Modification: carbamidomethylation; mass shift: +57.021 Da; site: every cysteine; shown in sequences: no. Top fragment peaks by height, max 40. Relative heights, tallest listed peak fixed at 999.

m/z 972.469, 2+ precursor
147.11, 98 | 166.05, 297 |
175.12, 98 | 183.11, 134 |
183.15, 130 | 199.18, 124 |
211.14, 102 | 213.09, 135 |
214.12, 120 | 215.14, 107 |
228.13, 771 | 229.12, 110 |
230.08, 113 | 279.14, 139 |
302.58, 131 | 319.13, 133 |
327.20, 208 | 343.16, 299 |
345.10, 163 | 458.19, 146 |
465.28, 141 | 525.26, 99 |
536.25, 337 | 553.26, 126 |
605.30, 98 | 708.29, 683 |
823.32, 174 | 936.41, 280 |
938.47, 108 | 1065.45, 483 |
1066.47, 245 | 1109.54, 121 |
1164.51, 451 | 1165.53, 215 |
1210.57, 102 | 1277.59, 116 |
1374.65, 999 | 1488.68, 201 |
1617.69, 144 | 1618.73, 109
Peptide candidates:
1. INVENPIVELDGDEMTR | 99%
Modifications: none
Calculated monoisotopic mass: 1942.9306 Da
Share of listed intensity explained: 65%
From protein: Isocitrate dehydrogenase [NADP] (PF3D7_1345700, Q8I6T2)
Species: Plasmodium falciparum
Observed mass: 1942.923 Da
Marked peaks: {"175.12": "y1", "183.15": "internal-PI-CO", "211.14": "internal-PI", "214.12": "internal-NV", "228.13": "b2", "229.12": "internal-VE", "327.20": "b3", "343.16": "internal-NVE", "536.25": "y4", "553.26": "b5-NH3", "708.29": "y6", "823.32": "y7", "936.41": "y8", "1065.45": "y9", "1164.51": "y10", "1277.59": "y11", "1374.65": "y12", "1488.68": "y13"}

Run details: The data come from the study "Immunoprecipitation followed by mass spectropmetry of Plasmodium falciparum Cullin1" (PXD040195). The sample was prepared from Plasmodium falciparum 3D7. Sample conditions: material: parasite lysate (asexual erythrocytic stages); genotype: PfCullin-1 GFP knock-in; treatment: GFP-Trap immunoprecipitation; time: asynchronous culture; medium: RPMI 1640-albumax with human erythrocytes; extract: GFP-Trap eluate, in-gel tryptic digest. The proteins were cleaved with trypsin. Note that the data were acquired on Q Exactive HF with HCD fragmentation.